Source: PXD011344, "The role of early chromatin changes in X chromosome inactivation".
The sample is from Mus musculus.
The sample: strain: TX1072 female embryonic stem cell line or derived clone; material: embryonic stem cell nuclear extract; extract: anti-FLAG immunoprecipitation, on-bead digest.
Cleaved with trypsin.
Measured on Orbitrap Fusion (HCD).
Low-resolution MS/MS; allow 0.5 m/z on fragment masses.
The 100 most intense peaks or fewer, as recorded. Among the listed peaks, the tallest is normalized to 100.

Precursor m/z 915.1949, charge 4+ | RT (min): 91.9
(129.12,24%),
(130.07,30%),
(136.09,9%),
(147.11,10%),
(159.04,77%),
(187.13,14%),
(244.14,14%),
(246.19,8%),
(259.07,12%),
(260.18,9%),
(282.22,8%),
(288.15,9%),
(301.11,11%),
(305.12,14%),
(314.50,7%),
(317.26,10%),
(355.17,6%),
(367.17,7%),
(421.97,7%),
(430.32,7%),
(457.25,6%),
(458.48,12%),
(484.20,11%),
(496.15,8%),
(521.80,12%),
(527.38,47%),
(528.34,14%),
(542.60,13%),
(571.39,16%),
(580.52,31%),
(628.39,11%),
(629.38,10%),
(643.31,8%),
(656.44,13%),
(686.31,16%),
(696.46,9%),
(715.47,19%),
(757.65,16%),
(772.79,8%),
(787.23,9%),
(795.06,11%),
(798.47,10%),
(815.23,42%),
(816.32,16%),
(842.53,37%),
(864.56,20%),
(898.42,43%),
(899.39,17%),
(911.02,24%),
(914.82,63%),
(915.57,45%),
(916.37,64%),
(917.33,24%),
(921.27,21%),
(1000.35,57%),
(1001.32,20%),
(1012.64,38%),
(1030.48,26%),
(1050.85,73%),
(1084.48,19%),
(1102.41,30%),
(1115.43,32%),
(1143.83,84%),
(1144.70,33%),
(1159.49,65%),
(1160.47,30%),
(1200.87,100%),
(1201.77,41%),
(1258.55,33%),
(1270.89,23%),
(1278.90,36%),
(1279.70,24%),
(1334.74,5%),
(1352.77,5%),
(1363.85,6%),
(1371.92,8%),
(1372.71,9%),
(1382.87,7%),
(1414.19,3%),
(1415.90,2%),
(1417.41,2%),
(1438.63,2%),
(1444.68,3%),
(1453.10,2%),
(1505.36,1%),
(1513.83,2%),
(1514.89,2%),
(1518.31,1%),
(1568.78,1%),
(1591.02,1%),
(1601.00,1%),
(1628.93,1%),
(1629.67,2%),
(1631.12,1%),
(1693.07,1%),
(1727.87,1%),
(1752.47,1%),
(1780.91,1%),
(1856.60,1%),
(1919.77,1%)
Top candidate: HTQESCETWGVNGETGTLVDMKELGIWEPLAVK
Estimated confidence: 99%
Molecular formula: C160H249N41O53S2
Calculated monoisotopic mass: 3656.7491 Da
Matched intensity: 63%
Bonds covered: 25 of 32
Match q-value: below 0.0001
Source protein: T-complex protein 1 subunit gamma (Cct3, P80318)
Protein's organism: Mus musculus
Measured neutral mass: 3656.750 Da
Stretches of unproven order: H1-Q3, S5-C6, G16-T17, K22-L24, G25-I26
Annotation: y_1-H2O 129.12; y_1-NH3 130.07; y_1 147.11; imm(W) 159.04; y_2 246.19; y_3 317.26; b_3 367.17; y_7 2+ 421.97; y_4 430.32; b_4 496.15; y_5 527.38; y_5 M+1 528.34; b_10 2+ 580.52; y_6 656.44; b_6 686.31; b_13 2+ 715.47; y_13 2+ 757.65; b_7 815.23; b_7 M+1 816.32; y_7 842.53; y_15 2+ 864.56; b_8-H2O 898.42; prec-H2O 4+ 911.02; y_16 2+ 921.27; y_18 2+ 1000.35; y_9 1012.64; y_19 2+ 1050.85; b_9-H2O 1084.48; b_9 1102.41; y_20 2+ 1115.43; y_21 2+ 1143.83; b_10 1159.49; b_10 M+1 1160.47; y_22 2+ 1200.87; b_11 1258.55; y_24 2+ 1278.90; y_25 2+ 1371.92; b_12 1372.71; y_12 1382.87; y_13 1513.83; y_14 1628.93